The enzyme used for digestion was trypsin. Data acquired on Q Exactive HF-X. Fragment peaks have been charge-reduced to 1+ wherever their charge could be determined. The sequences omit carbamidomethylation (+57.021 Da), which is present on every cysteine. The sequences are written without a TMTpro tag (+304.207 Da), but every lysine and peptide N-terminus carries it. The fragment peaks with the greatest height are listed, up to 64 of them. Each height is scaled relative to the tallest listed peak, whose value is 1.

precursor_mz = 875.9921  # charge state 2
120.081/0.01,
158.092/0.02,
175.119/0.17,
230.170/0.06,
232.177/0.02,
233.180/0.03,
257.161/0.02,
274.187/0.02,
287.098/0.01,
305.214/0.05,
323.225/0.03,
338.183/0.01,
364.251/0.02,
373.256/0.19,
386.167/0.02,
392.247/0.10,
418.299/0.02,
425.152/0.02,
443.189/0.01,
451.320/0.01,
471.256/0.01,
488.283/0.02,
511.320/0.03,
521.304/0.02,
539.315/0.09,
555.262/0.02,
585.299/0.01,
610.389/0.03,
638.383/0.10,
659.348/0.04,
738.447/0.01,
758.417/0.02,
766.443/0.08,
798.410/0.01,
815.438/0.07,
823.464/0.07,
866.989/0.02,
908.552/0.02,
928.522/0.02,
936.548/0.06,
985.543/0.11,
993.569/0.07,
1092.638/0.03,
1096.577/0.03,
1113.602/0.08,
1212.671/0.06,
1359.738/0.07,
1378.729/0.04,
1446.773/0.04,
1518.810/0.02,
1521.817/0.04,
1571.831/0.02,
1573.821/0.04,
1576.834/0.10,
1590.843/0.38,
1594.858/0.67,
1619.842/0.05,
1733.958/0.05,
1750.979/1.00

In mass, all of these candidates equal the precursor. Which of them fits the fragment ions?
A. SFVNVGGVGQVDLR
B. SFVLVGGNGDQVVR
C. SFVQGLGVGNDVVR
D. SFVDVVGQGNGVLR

Candidate C. b and y ion matches: 8 for A, 11 for B, 21 for C and 8 for D.

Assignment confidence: 99%
Interpreted peaks: 120.081 is immonium F; 158.092 is y(1)-NH3; 175.119 is y(1); 257.161 is y(2)-NH3; 274.187 is y(2); 287.098 is internal GND; 305.214 is tag ion; 364.251 is a(1); 373.256 is y(3); 386.167 is internal VGND; 392.247 is b(1); 471.256 is y(4)-NH3; 488.283 is y(4); 511.320 is a(2); 521.304 is b(2)-H2O; 539.315 is b(2); 585.299 is y(5)-NH3; 610.389 is a(3); 638.383 is b(3); 659.348 is y(6); 738.447 is a(4); 758.417 is y(7); 766.443 is b(4); 798.410 is y(8)-NH3; 815.438 is y(8); 823.464 is b(5); 866.989 is parent-H2O^2; 908.552 is a(6); 928.522 is y(9); 936.548 is b(6); 985.543 is y(10); 993.569 is b(7); 1092.638 is b(8); 1096.577 is y(11)-NH3; 1113.602 is y(11); 1212.671 is y(12); 1359.738 is y(13); 1378.729 is b(11); 1750.979 is parent